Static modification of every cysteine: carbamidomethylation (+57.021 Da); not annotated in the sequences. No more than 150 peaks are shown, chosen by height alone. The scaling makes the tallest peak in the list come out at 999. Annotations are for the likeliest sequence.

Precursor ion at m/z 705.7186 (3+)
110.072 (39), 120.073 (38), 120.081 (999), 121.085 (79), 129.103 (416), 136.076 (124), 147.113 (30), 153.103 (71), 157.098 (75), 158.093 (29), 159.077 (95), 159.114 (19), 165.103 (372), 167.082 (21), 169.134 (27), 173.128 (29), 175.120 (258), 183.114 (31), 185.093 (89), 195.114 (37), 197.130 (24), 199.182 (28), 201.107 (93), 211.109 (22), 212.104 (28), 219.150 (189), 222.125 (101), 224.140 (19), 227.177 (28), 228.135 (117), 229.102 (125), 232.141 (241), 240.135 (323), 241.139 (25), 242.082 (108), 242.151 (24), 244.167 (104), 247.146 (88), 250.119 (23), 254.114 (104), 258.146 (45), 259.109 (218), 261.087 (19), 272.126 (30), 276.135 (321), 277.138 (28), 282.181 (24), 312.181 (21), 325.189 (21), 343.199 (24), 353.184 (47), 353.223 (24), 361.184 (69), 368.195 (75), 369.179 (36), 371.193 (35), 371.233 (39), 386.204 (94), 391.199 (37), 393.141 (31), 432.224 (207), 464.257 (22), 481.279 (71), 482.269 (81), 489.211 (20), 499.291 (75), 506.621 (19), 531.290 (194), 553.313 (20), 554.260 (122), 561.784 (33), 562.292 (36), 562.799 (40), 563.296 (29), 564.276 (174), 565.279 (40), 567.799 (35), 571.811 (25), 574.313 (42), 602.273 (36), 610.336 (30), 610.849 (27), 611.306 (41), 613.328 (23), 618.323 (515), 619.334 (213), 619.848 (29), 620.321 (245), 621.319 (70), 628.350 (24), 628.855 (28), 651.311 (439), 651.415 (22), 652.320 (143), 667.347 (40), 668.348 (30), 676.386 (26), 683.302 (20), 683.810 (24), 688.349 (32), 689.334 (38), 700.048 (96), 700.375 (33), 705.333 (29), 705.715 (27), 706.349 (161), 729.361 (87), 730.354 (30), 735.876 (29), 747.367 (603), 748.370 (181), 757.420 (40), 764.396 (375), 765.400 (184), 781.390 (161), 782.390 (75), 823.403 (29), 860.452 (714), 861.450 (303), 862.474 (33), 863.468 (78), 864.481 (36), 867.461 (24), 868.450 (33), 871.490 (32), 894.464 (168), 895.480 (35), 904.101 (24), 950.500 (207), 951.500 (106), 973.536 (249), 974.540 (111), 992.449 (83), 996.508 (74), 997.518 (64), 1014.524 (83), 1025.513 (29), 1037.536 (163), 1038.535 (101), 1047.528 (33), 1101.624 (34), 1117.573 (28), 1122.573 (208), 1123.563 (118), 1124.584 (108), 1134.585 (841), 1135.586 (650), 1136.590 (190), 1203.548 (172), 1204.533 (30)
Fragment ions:
  860.452 y8
  747.367 y7
  618.323 y6
  240.135 b2-18
  861.450 y8 iso1
  175.120 y1
  973.536 y9
  232.141 y2
  432.224 y4
  531.290 y5
  748.370 y7 iso1
  974.540 y9 iso1
  700.048 precursor-17^3+
  386.204 b3
  185.093 b3-17^2+
  729.361 y7-18
  1014.524 b8
  368.195 b3-18
  499.291 b4
  996.508 b8-18
  481.279 b4-18
  361.184 y3
  997.518 b8-18 iso1
  258.146 b2
  562.799 b9-18^2+
  371.233 internal LKE
  369.179 b3-17
  1101.624 y10
  868.450 b7-17
  158.093 y1-17
  735.876 y13-18^2+
  563.296 b9-18^2+ iso1
  628.855 b10^2+ iso1
  705.715 precursor^3+
  676.386 b11-17^2+
  241.139 b2-18 iso1
  571.811 b9^2+
  353.223 internal LKE-18
  628.350 b10^2+
  867.461 b7-18
Call: EKQLKEEEKILESVAEGR, 99%
PTMs: none
Calculated mass: 2114.1219 Da
Precursor mass error: +5.7 ppm
Matched intensity: 32%
Bonds covered: 13 of 17

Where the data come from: The specimen is from Homo sapiens. Proteolytic enzyme: trypsin. Fragmentation by HCD.